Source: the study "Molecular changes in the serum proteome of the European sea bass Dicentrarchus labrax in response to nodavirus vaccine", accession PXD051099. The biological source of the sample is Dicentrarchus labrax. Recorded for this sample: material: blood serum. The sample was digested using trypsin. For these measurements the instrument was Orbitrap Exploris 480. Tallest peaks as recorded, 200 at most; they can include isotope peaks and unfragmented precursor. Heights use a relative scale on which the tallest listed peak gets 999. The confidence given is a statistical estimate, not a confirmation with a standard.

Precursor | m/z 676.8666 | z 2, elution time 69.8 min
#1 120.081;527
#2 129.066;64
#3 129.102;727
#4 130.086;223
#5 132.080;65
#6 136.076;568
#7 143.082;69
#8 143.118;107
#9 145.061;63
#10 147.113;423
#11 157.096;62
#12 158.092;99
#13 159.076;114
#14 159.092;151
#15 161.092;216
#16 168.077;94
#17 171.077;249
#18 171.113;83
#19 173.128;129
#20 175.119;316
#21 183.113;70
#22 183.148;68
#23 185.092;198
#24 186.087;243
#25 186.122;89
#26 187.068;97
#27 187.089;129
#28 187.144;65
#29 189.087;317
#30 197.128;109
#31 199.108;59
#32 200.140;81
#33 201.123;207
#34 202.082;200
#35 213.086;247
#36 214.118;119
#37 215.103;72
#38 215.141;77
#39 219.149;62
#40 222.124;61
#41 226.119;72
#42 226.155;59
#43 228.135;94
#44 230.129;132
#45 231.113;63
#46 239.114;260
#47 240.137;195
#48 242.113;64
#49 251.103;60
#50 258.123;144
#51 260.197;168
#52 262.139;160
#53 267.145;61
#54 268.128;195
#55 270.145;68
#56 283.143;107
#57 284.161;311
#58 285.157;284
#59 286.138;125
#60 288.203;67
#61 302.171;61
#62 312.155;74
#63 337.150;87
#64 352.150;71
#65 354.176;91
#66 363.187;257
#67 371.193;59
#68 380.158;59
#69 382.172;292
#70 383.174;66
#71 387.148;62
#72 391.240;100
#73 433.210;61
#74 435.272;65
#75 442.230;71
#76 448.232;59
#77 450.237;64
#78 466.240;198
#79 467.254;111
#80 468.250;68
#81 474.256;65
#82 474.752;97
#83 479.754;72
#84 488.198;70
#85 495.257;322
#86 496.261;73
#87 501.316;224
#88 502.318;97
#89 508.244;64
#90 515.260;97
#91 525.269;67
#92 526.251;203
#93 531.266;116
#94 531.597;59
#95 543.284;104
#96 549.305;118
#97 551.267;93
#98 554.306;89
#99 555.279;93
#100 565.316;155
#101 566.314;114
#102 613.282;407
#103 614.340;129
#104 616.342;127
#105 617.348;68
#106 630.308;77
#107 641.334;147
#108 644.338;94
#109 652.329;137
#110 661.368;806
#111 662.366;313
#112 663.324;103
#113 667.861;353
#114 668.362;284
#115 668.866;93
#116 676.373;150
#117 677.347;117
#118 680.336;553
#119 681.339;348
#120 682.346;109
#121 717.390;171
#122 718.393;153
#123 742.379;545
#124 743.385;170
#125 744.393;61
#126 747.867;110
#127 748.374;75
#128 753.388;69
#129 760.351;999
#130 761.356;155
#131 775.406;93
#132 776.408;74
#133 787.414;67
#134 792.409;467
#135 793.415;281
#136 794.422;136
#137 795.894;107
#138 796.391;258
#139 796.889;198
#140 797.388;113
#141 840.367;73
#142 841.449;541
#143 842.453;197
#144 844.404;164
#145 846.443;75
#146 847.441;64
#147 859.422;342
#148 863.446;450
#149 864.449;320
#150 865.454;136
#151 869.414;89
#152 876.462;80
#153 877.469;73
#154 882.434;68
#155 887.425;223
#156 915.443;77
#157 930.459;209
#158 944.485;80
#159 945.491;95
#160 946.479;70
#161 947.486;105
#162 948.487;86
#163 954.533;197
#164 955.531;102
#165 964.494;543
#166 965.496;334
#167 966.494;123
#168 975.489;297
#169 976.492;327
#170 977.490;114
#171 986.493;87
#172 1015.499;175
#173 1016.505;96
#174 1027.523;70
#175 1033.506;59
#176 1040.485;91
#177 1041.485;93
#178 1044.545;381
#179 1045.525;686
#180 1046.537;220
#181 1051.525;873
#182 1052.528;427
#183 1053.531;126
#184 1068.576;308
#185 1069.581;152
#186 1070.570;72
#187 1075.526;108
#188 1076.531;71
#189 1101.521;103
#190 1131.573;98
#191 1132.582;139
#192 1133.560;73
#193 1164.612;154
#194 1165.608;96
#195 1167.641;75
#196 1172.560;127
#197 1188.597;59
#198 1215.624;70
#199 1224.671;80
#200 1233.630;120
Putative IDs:
* QGVNLVTSYMLK 99%
PTMs: none
Chemical formula: C60H101N15O18S
Precursor mass error: +1.2 ppm
Intensity explained: 23%
Cleavages seen: 11 of 11
Order taken from the database: none
Annotated peaks:
147.113  y1
260.197  y2
391.240  y3
554.306  y4
641.334  y5
742.379  y6
841.449  y7
954.533  y8
1068.576  y9
1167.641  y10
1224.671  y11
186.087  b2
285.157  b3
129.102  y1-H2O
130.086  y1-NH3
168.077  b2-H2O
267.145  b3-H2O
268.128  b3-NH3
382.172  b4-NH3
495.257  b5-NH3
944.485  b9-H2O
1075.526  b10-H2O
158.092  a2
667.861  parent-H2O++
352.150  int(TSY)
136.076  Y immonium
383.174  b4-NH3 isotope
496.261  b5-NH3 isotope
668.362  parent-H2O++ isotope
668.866  parent-H2O++ 2nd isotope
743.385  y6 isotope
744.393  y6 2nd isotope
842.453  y7 isotope
945.491  b9-H2O isotope
955.531  y8 isotope
1069.581  y9 isotope
1076.531  b10-H2O isotope
Probably co-isolated: TSLSTAMPEFIR, charge 2, m/z 676.85; its peaks: y1 175.119, b2 189.087, y2 288.203, b3 302.171, y3 435.272, y5 661.368, y6 792.409, y7 863.446, y8 964.494, y9 1051.525, y10 1164.612